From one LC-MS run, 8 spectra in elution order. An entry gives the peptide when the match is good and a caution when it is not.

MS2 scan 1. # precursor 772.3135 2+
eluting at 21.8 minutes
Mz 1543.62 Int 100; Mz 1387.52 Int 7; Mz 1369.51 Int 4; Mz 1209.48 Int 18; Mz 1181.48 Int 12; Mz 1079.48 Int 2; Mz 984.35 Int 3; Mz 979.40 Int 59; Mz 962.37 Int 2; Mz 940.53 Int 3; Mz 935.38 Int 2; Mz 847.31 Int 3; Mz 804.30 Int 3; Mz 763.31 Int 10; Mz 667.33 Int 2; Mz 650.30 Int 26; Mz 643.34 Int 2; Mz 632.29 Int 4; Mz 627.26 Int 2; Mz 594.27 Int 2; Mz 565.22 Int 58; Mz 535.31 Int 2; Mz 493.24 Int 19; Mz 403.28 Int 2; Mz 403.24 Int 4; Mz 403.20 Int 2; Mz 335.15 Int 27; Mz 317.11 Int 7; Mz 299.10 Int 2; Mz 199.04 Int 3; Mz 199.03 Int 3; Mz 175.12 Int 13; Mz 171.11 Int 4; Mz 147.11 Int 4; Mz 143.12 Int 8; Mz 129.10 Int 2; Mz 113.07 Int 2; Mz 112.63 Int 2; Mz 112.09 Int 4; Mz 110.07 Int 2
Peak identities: Imm-H (110.07); Imm-R-NH3 (112.09); a2 (143.12); b2 (171.11); y1 (175.12); y2 (335.15); b5 (565.22); y4 (627.26); p-H2O++ (763.31); y8-NH3 (962.37); y8 (979.40); a11 (1181.48); b11 (1209.48); b12 (1369.51); p (1543.62)
Potential peptides:
1. GIEQDHGGTYEC(cam)R, carrying a sodium ion in place of a proton (+21.982 Da) at an undetermined site, 30%
Measured neutral mass: 1542.612 Da

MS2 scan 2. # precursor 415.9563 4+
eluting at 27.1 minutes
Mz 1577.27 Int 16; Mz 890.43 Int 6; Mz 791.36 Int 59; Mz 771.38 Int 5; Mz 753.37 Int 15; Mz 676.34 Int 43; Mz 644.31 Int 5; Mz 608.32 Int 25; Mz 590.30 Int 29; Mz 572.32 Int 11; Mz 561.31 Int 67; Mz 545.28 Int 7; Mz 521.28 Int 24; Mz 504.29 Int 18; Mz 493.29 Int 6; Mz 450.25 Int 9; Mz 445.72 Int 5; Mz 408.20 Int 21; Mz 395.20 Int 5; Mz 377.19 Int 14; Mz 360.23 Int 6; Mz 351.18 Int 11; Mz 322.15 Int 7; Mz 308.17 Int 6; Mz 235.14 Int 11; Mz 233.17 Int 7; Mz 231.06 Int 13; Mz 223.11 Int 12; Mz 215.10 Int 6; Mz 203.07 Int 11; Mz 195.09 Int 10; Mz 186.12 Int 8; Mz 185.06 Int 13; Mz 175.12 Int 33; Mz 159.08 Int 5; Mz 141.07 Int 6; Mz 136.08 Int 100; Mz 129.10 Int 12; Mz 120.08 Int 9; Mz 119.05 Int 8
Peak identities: Imm-Y (136.08); y1 (175.12); a2 (186.12); int(HG) (195.09); int(DD-CO) (203.07); int(VD) (215.10); int(DD) (231.06); int(HGL) (308.17); b3 (351.18); y3 (360.23); int(HGLS) (395.20); b4 (408.20); y9++ (445.72); a5 (493.29); y5 (504.29); b5 (521.28); y6 (561.31); b6-H2O (590.30); b6 (608.32); y7 (676.34); b7-H2O (753.37); b7 (771.38); y8 (791.36); y9 (890.43)
Potential peptides:
1. (cam)-GVHGLSYVDDGSGGKR, 50%
2. GVH(cam)GLSYVDDGSGGKR, 20%
Measured neutral mass: 1659.796 Da

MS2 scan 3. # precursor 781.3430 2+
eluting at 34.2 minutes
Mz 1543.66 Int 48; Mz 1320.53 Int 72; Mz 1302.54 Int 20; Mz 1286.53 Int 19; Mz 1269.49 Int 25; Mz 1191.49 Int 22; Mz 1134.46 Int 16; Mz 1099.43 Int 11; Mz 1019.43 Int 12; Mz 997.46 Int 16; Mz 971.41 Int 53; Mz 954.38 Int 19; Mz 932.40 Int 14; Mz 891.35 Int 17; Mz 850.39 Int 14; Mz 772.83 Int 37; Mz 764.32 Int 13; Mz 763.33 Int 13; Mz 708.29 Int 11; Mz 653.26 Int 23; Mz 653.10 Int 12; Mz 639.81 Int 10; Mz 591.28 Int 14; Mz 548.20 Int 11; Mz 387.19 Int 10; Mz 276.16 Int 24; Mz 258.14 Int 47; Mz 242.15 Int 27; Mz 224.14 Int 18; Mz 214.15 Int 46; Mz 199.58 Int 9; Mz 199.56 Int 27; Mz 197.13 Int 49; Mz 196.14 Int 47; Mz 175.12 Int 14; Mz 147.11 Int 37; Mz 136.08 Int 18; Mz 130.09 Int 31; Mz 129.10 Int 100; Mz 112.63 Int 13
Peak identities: y1-H2O (129.10); y1-NH3 (130.09); Imm-Y (136.08); y1 (147.11); a2 (214.15); b2-H2O (224.14); b2 (242.15); y2-H2O (258.14); y2 (276.16); y3-H2O (387.19); y4 (591.28); b11++ (708.29); p-NH3++ (772.83); y6 (891.35); b8-NH3 (954.38); b8 (971.41); y7 (1019.43); y8 (1134.46); y9 (1191.49); b10-NH3 (1269.49); b10 (1286.53); y10 (1320.53)
Potential peptides:
1. QLEGDKYDWEEK with a sodium ion in place of a proton (+21.982 Da); the site is not settled, 90%
Measured neutral mass: 1560.671 Da

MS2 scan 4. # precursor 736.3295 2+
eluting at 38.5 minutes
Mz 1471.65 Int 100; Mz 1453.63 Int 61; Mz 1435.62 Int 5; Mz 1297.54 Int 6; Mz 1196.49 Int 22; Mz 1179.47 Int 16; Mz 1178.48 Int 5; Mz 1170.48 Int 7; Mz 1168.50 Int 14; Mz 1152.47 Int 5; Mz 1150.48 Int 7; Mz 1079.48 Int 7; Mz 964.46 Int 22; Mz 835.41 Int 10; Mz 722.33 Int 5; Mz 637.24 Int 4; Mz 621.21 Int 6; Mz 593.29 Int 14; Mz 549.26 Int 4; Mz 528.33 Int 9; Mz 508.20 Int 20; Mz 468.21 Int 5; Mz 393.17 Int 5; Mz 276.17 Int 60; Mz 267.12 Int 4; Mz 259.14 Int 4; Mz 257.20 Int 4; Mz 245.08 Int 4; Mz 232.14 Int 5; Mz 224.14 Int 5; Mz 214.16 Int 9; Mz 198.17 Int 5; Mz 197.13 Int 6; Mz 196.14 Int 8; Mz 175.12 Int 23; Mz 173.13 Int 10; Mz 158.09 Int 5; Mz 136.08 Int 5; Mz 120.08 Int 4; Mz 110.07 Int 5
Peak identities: y1-NH3 (158.09); y1 (175.12); a2 (214.16); b2-H2O (224.14); int(DE) (245.08); y2-NH3 (259.14); y2 (276.17); b3 (393.17); b4 (508.20); y5 (593.29); b5 (637.24); y6 (722.33); y7 (835.41); y8 (964.46); y9 (1079.48); a10 (1168.50); b10-H2O (1178.48); b10-NH3 (1179.47); b10 (1196.49); b11 (1297.54); p (1471.65)
Potential peptides:
1. QLEDELESTETR plus a sodium ion in place of a proton (+21.982 Da), site not determined, 90%
Measured neutral mass: 1470.644 Da

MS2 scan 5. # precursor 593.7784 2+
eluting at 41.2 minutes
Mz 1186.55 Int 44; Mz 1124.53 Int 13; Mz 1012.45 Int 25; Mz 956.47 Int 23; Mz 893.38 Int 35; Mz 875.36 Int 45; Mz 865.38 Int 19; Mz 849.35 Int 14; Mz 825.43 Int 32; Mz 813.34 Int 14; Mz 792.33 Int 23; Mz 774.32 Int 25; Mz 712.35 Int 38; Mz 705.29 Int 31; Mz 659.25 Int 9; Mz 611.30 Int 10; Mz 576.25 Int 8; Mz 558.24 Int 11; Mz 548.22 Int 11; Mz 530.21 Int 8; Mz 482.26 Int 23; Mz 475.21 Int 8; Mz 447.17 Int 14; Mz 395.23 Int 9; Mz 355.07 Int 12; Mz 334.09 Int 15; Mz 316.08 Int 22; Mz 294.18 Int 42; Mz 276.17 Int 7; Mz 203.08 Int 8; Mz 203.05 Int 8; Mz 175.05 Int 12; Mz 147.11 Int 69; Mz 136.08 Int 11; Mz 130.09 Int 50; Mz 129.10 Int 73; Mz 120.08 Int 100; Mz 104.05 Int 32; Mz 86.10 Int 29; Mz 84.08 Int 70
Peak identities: Imm-K-NH3 (84.08); Imm-L/I (86.10); Imm-M (104.05); Imm-F (120.08); y1-H2O (129.10); y1-NH3 (130.09); y1 (147.11); a2 (203.08); y2-H2O (276.17); y2 (294.18); y3 (395.23); b4 (475.21); y4 (482.26); b5-H2O (558.24); b5 (576.25); y5 (611.30); b6 (705.29); y6 (712.35); b7-H2O (774.32); b7 (792.33); y7 (825.43); a8 (865.38); b8-H2O (875.36); b8 (893.38); y8 (956.47); p (1186.55)
Potential peptides:
1. M(ox)T(-h2o)MLTESTFK, 85%
Cleavages seen: 8 of 9 | Protein match: 14 kDa fatty acid-binding protein (P29498) | Measured neutral mass: 1185.542 Da

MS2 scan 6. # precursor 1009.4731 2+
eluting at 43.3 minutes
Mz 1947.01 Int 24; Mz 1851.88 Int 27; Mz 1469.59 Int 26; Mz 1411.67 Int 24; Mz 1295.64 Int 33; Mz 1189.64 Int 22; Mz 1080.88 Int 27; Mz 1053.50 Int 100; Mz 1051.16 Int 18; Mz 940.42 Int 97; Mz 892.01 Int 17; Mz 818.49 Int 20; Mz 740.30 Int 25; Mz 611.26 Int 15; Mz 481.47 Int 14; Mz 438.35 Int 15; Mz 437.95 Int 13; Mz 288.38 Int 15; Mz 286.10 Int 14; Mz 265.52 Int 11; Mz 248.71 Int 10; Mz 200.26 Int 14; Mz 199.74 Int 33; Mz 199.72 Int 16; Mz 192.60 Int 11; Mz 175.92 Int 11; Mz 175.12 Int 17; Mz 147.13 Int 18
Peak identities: y1 (175.12); y4 (611.26); y5 (740.30); y7 (940.42); y8 (1053.50); y10 (1295.64)
Potential peptides:
1. FDTDKDNKISIEEFC(cam)R picked at isotope +1, 90%
Cleavages seen: 6 of 15 | Protein match: Tegument antigen (A12, P14202) | Measured neutral mass: 2016.932 Da (M+1 peak)

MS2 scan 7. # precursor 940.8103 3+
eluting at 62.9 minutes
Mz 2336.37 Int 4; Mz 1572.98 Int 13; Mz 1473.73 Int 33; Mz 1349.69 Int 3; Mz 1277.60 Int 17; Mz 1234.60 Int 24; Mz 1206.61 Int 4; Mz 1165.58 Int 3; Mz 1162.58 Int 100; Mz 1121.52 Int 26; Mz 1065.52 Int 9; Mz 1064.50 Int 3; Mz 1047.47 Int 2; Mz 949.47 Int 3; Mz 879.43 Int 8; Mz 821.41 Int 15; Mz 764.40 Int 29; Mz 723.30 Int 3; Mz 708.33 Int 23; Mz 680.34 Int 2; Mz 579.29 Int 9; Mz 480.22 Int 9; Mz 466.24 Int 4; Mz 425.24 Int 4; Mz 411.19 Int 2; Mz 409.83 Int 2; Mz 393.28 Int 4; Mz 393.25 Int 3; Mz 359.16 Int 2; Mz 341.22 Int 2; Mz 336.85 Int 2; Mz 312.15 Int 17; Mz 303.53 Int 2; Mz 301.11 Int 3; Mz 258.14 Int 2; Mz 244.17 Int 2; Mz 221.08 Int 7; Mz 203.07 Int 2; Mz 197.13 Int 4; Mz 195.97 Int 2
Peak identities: int(PV) (197.13); int(QDG) (301.11); int(PVD) (312.15); int(LPVD) (425.24); y3 (466.24); b4 (480.22); b5 (579.29); y12-NH3++ (680.34); b6 (708.33); y6 (764.40); b7 (821.41); y7 (879.43); b8 (949.47); b9-NH3 (1047.47); b9 (1064.50); y9 (1065.52); b10 (1121.52); y10 (1162.58); a11 (1206.61); b11 (1234.60); y11 (1277.60); y13 (1473.73)
Potential peptides:
1. (cam)-LGHDVELQDGILPVDPSVDGQLYQR, 65%
2. LGH(cam)DVELQDGILPVDPSVDGQLYQR, 10%
Measured neutral mass: 2819.409 Da

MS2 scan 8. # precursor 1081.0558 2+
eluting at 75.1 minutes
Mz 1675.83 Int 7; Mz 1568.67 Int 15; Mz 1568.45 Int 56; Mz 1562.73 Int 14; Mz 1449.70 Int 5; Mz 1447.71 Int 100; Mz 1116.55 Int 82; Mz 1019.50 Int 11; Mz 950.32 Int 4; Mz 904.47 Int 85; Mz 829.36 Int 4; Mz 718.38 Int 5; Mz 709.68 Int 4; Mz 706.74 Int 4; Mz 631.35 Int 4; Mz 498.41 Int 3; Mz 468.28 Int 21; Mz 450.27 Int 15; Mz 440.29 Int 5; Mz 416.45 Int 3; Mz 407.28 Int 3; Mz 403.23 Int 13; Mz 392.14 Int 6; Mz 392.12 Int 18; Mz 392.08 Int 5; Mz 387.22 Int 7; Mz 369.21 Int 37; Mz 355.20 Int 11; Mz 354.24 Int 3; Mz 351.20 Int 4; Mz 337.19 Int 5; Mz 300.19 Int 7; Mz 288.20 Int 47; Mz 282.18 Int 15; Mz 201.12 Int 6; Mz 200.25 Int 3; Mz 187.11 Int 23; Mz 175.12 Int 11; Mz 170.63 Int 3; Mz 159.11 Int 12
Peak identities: a2 (159.11); y1 (175.12); b2 (187.11); int(LS) (201.12); b3-H2O (282.18); y2 (288.20); b3 (300.19); b4-H2O (369.21); b4 (387.22); y3 (403.23); b5-H2O (468.28); y6 (718.38); y8 (904.47); y9 (1019.50); y10 (1116.55); y13 (1447.71); y14 (1562.73); y15 (1675.83)
Potential peptides:
1. SVLSVIDPAYPN(deam)SVSLDDIR, 99%
Cleavages seen: 13 of 19 | Protein match: T-complex protein 1 subunit delta (G4VHD9) | Measured neutral mass: 2160.097 Da

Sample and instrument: The sample under study is from Schistosoma mansoni. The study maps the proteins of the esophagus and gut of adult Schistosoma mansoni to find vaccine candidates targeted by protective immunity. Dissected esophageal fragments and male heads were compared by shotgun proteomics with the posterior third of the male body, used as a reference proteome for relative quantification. Sample conditions: material: esophageal fragment; time: adult, 45 days after mouse infection. Protein cleavage by trypsin.